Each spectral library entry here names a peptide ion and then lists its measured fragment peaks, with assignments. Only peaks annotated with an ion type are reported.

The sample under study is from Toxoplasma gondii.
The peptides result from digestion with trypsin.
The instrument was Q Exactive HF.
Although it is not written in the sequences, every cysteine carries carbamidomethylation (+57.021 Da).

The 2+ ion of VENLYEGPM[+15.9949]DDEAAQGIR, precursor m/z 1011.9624
(1275.566,100) (y12)
(1211.564,88) (y12-64)
(343.162,80) (b3)
(1404.601,49) (y13)
(1154.548,34) (y11-64)
(1503.674,32) (y14-64)
(744.401,30) (y7)
(1567.664,29) (y14)
(1218.541,28) (y11)
(428.253,27) (a4)
(229.119,25) (b2)
(456.248,25) (b4)
(859.418,24) (y8)
(345.226,22) (y3)
(544.321,19) (y5)
(974.451,18) (y9)
(244.094,17) (int(EN))
(200.140,17) (int(NL-28))
(1386.582,17) (y13-18)
(609.785,17) (y11^2)
(228.136,17) (int(NL))
(473.285,15) (y4)
(201.124,15) (a2)
(357.178,15) (int(ENL))
(615.363,13) (y6)
(391.196,13) (int(NLY))
(293.115,12) (int(YE))
How sure: 0.99

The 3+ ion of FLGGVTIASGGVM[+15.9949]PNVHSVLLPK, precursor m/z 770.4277
(244.165,100) (y2)
(1103.650,76) (y10)
(233.164,64) (a2)
(261.159,28) (b2)
(793.492,23) (y7)
(811.434,21) (y16^2)
(357.251,19) (y3)
(214.118,19) (int(NV))
(375.201,17) (b4)
(228.135,16) (int(LGG))
(226.155,16) (y2-18)
(1250.687,15) (y11)
(743.918,13) (y15-64^2)
(776.423,12) (y15^2 iso1)
(625.850,12) (y11^2)
(775.922,12) (y15^2)
(315.167,12) (int(GGVT))
(552.328,11) (y10^2)
(557.309,11) (b6-18)
(656.435,10) (y6)
(470.329,9) (y4)
(1186.698,9) (y11-64)
(327.204,9) (int(LGGV))
(318.180,8) (b3)
How sure: 0.99

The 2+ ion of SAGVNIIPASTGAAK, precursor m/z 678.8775
(702.375,100) (y8)
(815.460,46) (y9)
(216.097,27) (b3)
(1042.584,25) (y11)
(287.170,15) (a4)
(412.181,13) (b5-17)
(129.102,13) (y1-18)
(928.545,11) (y10)
(542.291,11) (b6)
(525.268,10) (b6-17)
(315.164,8) (b4)
(228.133,8) (int(NI))
(271.137,8) (int(GVN))
(429.208,7) (b5)
(524.282,6) (b6-18)
(200.139,6) (y2-18)
(534.286,6) (y6)
(159.076,6) (b2)
(514.296,5) (a6)
(341.218,5) (int(NII))
(346.209,5) (y4)
(447.255,5) (y5)
(411.200,4) (b5-18)
(684.364,4) (y8-18)
(485.236,4) (int(PASTGA))
(147.112,3) (y1)
(327.203,3) (int(VNI))
(605.322,3) (y7)
(655.369,2) (b7)
(131.081,2) (a2)
(214.117,2) (int(VN))
(797.449,2) (y9-18)
How sure: 0.99